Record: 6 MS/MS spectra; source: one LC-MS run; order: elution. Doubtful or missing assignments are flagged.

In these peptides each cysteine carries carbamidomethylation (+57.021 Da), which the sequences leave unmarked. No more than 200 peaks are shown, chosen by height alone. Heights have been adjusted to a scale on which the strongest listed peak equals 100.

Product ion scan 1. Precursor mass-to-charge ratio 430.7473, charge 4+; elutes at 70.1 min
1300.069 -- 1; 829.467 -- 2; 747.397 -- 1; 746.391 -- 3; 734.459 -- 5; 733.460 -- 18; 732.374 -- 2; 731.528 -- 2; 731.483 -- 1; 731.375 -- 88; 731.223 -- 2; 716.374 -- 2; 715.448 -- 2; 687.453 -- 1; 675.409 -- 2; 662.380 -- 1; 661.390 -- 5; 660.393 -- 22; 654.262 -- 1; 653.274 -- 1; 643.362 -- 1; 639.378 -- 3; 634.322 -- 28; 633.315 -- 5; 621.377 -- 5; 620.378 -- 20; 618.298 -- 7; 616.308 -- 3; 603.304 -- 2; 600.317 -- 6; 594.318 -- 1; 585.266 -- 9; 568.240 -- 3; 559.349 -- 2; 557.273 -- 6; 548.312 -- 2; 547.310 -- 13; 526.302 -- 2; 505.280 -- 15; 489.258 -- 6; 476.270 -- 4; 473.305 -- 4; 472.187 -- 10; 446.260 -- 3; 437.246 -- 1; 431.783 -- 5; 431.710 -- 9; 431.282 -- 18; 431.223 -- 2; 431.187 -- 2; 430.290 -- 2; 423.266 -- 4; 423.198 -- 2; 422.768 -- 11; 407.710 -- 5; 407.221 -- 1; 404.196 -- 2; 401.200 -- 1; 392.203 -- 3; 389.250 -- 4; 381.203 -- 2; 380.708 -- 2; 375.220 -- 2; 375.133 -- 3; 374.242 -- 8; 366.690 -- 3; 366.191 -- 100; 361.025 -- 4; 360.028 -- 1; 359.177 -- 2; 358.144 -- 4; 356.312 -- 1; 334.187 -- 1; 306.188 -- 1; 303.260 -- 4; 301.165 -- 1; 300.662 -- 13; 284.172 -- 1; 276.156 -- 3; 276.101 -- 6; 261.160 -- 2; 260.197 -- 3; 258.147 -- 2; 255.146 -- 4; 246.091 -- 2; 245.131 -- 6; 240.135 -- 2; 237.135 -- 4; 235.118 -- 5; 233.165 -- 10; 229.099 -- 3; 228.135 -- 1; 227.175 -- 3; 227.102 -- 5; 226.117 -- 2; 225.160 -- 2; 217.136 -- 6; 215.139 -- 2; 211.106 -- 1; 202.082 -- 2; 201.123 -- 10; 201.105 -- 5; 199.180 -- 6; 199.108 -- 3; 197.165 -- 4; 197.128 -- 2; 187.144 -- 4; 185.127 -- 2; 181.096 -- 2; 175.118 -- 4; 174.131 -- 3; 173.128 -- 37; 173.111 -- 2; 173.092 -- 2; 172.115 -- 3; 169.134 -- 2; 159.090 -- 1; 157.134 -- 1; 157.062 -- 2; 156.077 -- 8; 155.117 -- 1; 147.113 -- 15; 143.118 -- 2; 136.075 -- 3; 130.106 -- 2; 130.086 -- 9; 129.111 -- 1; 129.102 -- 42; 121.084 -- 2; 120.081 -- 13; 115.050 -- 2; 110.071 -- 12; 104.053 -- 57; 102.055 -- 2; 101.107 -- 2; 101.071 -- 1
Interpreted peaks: 101.107 is imm K, 110.071 is imm H, 156.077 is y1+, 202.082 is b2+, 237.135 is y2-H2O+, 245.131 is y4++, 255.146 is y2+, 380.708 is b7-H2O++, 381.203 is b7-NH3++, 392.203 is y3+, 437.246 is b8-H2O++, 446.260 is b8++, 489.258 is y4+, 559.349 is b10++, 603.304 is y5+, 716.374 is y6+, 829.467 is y7+
Assignment: SNKPIHTIILNPHVH, fair, 75%

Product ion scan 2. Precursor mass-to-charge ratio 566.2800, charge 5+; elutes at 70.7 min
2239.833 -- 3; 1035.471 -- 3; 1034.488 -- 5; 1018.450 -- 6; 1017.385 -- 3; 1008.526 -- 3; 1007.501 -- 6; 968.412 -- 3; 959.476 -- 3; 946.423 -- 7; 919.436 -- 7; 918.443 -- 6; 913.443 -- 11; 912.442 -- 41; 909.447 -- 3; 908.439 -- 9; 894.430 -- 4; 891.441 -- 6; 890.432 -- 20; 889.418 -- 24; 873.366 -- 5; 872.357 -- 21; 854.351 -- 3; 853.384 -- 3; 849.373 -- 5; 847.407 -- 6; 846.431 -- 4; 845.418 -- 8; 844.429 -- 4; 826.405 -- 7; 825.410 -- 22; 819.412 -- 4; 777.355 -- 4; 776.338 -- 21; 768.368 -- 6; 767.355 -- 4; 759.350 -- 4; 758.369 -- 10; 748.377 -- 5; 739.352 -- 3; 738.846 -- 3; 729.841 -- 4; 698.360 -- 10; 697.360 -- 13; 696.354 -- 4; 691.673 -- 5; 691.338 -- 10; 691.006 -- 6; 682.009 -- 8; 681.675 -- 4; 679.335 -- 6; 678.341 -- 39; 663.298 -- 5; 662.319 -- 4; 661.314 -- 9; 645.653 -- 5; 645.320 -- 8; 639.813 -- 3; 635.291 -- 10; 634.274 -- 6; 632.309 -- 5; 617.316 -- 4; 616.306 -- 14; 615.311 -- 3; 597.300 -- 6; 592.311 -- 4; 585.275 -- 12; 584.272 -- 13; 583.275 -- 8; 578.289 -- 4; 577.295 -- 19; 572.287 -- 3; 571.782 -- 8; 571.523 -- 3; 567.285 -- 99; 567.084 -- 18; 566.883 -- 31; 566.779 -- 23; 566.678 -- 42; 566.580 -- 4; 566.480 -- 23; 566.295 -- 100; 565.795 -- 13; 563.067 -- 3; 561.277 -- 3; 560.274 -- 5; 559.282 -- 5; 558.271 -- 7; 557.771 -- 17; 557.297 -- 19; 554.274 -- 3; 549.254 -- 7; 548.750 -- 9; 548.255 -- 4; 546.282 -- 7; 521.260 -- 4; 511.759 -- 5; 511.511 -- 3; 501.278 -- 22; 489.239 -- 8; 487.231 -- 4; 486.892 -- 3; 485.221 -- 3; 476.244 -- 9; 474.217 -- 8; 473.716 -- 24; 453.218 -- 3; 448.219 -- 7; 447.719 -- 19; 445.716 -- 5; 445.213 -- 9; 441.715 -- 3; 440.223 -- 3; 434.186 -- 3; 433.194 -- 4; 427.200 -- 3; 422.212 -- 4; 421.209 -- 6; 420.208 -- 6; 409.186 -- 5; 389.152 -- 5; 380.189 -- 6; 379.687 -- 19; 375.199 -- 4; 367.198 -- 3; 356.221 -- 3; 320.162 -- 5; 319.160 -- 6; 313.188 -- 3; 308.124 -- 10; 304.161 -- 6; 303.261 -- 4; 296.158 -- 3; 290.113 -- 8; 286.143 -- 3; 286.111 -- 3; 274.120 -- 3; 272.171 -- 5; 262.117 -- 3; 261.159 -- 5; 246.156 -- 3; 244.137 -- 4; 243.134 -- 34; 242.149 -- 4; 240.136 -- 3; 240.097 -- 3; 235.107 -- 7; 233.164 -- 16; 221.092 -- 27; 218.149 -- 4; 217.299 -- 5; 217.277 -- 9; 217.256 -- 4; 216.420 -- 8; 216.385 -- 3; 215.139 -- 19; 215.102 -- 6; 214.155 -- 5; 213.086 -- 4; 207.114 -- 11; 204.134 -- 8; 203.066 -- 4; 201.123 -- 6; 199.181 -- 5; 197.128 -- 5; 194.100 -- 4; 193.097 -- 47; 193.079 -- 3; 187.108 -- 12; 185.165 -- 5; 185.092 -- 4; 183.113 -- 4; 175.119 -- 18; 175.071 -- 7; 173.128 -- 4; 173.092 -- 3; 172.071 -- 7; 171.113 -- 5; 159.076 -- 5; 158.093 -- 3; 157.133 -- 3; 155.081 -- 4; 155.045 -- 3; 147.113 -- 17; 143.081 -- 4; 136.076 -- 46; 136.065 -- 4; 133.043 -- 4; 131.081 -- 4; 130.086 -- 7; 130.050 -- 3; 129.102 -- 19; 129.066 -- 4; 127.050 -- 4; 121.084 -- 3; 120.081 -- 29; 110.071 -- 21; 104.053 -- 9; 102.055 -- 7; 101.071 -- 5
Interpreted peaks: 102.055 is imm E, 120.081 is imm F, 121.084 is imm F isotope, 129.102 is y1-H2O+, 130.086 is y1-NH3+, 147.113 is y1+, 175.071 is a2+, 187.108 is y2-NH3+, 203.066 is b2+, 204.134 is y2+, 319.160 is y3+, 434.186 is y4+, 560.274 is y10++, 691.338 is y6+, 768.368 is y14-H2O++, 825.410 is b8+, 894.430 is b9-H2O+, 912.442 is b9+, 913.443 is b9+ isotope, 919.436 is y8+
Assignment: DSVIPTPDSDVFTFSVSLEVKEDDGK isolated at M+1, fair, 65%

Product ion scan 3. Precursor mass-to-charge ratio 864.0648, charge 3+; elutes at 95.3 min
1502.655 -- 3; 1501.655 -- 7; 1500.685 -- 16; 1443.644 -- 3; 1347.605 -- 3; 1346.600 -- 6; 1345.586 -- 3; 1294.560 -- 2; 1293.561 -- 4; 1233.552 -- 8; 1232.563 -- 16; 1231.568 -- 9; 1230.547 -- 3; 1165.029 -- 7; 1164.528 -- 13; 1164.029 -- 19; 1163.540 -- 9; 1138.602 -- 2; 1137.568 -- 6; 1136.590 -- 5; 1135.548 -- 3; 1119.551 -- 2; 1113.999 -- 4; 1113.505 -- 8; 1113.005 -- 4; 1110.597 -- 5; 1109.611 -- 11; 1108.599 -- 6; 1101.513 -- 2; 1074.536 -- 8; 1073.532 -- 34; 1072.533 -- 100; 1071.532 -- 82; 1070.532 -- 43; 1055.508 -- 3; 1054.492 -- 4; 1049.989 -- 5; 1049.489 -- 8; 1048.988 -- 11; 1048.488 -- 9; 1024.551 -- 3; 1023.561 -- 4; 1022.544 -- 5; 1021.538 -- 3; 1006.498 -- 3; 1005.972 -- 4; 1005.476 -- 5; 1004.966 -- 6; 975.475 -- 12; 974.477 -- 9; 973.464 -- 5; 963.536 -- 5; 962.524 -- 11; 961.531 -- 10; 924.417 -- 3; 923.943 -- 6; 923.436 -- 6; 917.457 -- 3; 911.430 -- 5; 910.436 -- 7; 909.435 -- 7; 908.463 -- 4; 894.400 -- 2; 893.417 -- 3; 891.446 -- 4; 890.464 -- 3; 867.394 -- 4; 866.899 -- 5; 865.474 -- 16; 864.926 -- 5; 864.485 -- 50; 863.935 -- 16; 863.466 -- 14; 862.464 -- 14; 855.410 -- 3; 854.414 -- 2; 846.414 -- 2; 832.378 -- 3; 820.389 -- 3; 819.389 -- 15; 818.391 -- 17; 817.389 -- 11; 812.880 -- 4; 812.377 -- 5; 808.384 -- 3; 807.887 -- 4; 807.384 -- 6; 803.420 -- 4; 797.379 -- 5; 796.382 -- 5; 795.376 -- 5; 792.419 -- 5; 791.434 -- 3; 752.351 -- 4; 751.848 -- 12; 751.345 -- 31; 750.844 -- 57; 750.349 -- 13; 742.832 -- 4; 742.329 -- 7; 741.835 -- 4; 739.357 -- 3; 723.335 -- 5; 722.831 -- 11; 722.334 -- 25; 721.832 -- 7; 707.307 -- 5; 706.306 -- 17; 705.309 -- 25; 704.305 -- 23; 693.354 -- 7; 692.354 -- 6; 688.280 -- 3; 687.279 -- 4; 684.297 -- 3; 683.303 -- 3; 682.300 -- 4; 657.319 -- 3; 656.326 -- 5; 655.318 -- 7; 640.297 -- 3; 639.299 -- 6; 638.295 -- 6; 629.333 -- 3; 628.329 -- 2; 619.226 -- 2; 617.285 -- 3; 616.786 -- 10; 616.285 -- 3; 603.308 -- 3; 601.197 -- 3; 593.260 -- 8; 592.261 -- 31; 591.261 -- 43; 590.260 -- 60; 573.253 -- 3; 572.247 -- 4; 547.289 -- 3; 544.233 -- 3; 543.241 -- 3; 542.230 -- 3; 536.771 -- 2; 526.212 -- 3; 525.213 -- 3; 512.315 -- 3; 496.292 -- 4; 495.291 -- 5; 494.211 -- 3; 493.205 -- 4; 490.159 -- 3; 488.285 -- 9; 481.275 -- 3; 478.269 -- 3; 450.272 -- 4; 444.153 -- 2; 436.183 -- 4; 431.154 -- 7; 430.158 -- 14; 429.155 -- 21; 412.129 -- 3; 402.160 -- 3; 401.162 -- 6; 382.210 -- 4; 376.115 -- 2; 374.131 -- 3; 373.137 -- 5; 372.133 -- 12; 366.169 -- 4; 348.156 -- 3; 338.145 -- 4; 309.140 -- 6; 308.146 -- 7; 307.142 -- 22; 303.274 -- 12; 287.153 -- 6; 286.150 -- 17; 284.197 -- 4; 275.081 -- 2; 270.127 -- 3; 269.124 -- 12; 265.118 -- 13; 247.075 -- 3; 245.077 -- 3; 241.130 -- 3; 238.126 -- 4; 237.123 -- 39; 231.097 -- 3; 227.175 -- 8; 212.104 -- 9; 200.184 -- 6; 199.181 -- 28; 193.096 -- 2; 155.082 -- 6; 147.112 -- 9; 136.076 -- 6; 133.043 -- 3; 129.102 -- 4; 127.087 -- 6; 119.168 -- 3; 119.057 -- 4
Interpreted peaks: 129.102 is y1-H2O+, 133.043 is imm C(cam), 136.076 is imm Y, 147.112 is y1+, 237.123 is a2+, 238.126 is a2+ isotope, 265.118 is b2+, 348.156 is b3-H2O+, 366.169 is b3+, 488.285 is y5+, 603.308 is y6+, 638.295 is y13-H2O++, 803.420 is y8+, 866.899 is y17++, 867.394 is y17++ isotope, 890.464 is y9+, 923.436 is y18++, 923.943 is y18++ isotope, 1004.966 is y19++, 1005.476 is y19++ isotope, 1005.972 is y19++ 2nd isotope, 1048.488 is y20++, 1048.988 is y20++ isotope, 1049.489 is y20++ 2nd isotope, 1049.989 is y20++ 3rd isotope, 1113.005 is y21++, 1113.505 is y21++ isotope, 1113.999 is y21++ 2nd isotope, 1163.540 is y22++, 1293.561 is y13+, 1294.560 is y13+ isotope
Assignment: TYTESYIARPDGDCASSLN[Deamidated]GGNIK, good, 85%

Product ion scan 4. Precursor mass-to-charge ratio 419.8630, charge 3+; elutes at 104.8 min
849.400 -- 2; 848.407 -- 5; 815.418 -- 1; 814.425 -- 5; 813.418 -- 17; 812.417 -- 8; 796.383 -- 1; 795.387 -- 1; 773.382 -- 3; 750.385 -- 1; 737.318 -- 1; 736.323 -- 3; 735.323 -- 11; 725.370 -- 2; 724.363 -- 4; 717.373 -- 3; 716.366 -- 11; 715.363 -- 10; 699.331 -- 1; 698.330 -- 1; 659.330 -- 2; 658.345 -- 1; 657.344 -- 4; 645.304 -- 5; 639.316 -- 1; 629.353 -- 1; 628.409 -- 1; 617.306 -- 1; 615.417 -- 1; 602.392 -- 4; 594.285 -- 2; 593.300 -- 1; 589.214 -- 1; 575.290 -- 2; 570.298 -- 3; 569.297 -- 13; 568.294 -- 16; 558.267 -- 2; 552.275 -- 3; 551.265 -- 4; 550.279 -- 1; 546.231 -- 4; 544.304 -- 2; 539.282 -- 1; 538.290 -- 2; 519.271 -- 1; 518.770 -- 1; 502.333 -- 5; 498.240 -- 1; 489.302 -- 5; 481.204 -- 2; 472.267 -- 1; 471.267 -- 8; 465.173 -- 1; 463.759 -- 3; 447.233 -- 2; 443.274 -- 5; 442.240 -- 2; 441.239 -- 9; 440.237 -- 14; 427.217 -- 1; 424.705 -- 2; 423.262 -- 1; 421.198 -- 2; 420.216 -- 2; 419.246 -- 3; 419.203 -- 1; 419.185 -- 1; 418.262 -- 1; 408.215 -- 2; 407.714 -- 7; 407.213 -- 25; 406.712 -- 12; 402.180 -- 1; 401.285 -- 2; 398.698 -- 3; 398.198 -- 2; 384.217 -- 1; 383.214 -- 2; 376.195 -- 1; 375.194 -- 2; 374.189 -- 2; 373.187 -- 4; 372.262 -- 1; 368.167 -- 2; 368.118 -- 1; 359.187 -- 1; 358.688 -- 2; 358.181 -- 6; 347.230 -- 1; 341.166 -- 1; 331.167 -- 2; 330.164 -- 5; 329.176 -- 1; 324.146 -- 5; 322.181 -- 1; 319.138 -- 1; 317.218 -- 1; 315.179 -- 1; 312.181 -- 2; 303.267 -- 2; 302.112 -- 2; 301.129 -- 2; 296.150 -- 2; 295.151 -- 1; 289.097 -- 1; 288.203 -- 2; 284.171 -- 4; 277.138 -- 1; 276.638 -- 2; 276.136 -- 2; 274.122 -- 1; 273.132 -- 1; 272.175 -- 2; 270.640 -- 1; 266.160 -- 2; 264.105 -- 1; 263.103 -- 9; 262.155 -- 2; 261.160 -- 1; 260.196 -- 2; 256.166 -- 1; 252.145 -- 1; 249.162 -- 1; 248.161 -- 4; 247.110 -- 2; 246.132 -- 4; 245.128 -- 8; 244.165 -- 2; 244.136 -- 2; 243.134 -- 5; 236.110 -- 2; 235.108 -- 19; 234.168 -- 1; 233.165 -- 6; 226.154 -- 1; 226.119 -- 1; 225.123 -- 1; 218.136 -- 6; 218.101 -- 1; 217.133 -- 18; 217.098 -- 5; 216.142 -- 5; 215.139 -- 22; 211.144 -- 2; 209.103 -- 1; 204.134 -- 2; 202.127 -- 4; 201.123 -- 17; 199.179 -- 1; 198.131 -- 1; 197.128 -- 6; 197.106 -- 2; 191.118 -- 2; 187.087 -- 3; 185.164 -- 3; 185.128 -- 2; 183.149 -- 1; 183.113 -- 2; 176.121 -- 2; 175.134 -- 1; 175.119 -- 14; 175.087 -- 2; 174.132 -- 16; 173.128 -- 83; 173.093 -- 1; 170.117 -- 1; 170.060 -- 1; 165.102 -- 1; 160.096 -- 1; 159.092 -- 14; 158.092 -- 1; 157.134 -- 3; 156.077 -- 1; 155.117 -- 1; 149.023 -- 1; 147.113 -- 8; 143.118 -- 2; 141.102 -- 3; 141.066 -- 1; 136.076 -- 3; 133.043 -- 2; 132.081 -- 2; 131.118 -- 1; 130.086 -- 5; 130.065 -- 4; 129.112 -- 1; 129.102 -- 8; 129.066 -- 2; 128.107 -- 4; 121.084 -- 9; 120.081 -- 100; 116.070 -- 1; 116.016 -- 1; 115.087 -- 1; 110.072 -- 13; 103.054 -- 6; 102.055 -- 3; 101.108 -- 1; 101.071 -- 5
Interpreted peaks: 101.071 is imm Q, 101.108 is imm K, 110.072 is imm H, 120.081 is imm F, 121.084 is imm F isotope, 129.102 is y1-H2O+, 130.086 is y1-NH3+, 133.043 is imm C(cam), 136.076 is imm Y, 147.113 is y1+, 235.108 is a2+, 236.110 is a2+ isotope, 263.103 is b2+, 264.105 is b2+ isotope, 266.160 is y2-H2O+, 284.171 is y2+, 368.167 is y5++, 402.180 is internal-LCQ, 424.705 is y6++, 447.233 is y3+, 498.240 is y7++, 558.267 is y4-NH3+, 575.290 is y4+, 589.214 is internal-CQYH, 735.323 is y5+, 736.323 is y5+ isotope, 848.407 is y6+
Assignment: FDFLCQYHK, firm, 98%

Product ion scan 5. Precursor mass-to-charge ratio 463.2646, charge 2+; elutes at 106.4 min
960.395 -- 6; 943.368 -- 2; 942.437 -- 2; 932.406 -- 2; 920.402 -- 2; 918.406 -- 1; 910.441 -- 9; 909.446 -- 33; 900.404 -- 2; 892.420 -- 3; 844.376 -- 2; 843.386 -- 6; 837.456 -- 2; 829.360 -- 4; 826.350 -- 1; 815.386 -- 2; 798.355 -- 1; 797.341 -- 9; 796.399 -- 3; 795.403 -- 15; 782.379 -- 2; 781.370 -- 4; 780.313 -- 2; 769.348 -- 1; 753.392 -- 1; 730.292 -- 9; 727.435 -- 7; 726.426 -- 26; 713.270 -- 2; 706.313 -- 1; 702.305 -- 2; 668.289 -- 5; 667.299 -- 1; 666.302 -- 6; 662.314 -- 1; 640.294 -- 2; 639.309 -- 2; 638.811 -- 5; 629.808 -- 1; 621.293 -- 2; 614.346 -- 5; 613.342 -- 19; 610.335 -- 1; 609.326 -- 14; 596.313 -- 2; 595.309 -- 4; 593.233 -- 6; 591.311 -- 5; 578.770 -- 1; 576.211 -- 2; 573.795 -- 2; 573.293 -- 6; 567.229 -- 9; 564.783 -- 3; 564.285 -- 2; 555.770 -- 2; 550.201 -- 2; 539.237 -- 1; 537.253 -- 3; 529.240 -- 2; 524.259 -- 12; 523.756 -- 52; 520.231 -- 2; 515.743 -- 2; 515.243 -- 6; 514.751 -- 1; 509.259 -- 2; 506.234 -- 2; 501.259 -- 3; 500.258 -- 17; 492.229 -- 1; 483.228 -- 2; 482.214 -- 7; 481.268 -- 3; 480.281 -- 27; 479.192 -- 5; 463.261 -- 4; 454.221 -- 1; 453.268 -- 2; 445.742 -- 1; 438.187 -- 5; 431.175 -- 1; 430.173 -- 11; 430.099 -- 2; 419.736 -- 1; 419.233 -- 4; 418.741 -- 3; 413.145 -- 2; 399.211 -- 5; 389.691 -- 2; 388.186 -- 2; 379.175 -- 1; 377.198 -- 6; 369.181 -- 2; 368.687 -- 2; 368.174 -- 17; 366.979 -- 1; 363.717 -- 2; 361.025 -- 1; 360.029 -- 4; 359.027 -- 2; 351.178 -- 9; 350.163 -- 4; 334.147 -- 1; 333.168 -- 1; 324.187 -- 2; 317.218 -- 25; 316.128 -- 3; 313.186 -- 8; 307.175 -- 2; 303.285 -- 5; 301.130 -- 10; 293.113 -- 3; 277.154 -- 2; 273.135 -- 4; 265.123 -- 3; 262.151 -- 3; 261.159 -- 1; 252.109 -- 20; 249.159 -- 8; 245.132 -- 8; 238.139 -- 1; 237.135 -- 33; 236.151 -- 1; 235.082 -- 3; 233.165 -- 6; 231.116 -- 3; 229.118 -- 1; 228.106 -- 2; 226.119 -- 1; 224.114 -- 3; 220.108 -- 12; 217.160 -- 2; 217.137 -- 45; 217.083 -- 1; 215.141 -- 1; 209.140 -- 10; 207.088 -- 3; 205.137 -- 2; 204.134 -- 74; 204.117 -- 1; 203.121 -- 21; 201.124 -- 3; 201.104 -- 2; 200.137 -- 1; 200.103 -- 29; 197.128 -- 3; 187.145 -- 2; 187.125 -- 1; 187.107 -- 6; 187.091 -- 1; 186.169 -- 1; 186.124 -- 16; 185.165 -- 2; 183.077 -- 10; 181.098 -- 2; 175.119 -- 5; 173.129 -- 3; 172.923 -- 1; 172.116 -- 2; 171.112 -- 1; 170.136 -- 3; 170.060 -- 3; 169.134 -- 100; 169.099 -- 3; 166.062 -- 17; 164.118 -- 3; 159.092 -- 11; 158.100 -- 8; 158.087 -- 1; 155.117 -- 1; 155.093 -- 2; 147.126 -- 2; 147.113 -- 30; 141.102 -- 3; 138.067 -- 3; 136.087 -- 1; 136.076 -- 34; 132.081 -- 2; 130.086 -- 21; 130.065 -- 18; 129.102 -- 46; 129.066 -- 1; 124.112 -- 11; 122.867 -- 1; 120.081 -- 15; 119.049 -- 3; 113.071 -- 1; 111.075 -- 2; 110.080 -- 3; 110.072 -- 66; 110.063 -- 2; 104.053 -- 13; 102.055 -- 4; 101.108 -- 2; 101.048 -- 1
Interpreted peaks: 110.072 is imm H, 111.075 is imm H isotope, 175.119 is y1+, 183.077 is b2-NH3+, 200.103 is b2+, 201.104 is b2+ isotope, 262.151 is y2+, 307.175 is y5++, 313.186 is b3+, 363.717 is y6++, 399.211 is y3+, 418.741 is y7-H2O++, 419.233 is y7-NH3++, 419.736 is y7-NH3++ isotope, 483.228 is y4-NH3+, 500.258 is y4+, 501.259 is y4+ isotope, 613.342 is y5+, 614.346 is y5+ isotope, 726.426 is y6+, 727.435 is y6+ isotope, 837.456 is y7-NH3+
Assignment: AQLLTHSR, good, 85%

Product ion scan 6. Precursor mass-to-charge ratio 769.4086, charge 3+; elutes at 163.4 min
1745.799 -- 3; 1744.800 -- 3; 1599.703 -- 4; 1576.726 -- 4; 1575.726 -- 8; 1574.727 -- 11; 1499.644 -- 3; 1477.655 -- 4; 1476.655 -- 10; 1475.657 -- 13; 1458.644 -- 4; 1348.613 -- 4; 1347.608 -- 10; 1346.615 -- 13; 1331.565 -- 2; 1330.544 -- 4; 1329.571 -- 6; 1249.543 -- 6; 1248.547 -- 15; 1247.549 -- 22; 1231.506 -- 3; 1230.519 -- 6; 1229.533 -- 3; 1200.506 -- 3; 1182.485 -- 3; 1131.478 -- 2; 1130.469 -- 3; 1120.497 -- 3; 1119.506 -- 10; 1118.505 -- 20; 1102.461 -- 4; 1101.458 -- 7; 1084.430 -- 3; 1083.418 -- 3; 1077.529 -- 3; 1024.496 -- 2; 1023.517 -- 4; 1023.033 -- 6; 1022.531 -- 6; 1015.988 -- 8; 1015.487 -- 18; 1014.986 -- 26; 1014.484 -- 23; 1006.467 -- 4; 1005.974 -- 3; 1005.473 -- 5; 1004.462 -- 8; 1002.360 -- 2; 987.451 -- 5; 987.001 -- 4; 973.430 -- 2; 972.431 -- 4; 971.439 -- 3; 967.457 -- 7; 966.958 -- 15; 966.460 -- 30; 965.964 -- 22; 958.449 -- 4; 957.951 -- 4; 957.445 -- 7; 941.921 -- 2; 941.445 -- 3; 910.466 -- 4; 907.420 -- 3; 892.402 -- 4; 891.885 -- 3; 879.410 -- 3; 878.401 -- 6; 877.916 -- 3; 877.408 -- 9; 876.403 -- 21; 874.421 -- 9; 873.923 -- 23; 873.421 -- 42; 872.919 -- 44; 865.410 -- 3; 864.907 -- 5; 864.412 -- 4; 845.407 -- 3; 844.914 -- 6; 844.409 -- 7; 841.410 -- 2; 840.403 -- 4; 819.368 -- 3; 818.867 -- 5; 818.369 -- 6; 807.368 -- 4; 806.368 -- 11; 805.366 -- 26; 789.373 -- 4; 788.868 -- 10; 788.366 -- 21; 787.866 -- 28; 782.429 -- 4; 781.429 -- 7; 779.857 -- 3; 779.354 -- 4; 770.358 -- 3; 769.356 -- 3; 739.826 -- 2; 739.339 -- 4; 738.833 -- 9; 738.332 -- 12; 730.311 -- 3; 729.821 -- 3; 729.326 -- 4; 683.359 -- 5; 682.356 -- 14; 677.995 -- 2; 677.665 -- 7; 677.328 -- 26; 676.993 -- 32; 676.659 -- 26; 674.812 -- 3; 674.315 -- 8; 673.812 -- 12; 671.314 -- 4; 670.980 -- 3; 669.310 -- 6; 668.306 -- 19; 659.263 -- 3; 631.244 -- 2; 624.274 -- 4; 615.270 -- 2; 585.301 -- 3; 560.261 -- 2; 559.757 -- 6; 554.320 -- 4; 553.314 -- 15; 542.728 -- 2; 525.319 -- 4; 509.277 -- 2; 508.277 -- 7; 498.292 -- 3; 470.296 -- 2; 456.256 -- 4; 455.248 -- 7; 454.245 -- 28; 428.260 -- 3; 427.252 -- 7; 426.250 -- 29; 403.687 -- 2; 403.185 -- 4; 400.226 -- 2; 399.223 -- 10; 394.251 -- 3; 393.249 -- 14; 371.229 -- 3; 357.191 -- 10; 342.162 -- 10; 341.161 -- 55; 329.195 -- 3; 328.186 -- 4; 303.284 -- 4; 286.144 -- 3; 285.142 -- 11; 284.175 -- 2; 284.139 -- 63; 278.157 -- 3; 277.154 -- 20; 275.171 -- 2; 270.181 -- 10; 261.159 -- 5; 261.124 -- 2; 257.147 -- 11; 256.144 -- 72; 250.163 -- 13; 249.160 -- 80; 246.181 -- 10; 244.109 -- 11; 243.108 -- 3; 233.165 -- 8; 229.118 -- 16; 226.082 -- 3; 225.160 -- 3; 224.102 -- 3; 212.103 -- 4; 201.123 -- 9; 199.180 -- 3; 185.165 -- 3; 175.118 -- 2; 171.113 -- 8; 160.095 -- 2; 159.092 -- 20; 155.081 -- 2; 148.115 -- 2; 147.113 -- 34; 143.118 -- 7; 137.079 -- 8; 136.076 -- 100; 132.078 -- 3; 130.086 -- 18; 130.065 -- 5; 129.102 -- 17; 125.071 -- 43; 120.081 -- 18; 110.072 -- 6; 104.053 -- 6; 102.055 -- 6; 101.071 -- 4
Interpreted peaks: no ion series assigned
Assignment: no confident match

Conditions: organism=Homo sapiens. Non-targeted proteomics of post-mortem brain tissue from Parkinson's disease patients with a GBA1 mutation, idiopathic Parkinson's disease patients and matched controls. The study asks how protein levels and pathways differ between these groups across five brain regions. The sample: material: brain tissue; clinical group: idiopathic Parkinson's disease. Digestion enzyme: trypsin. Which instrument and fragmentation? Q Exactive HF and HCD.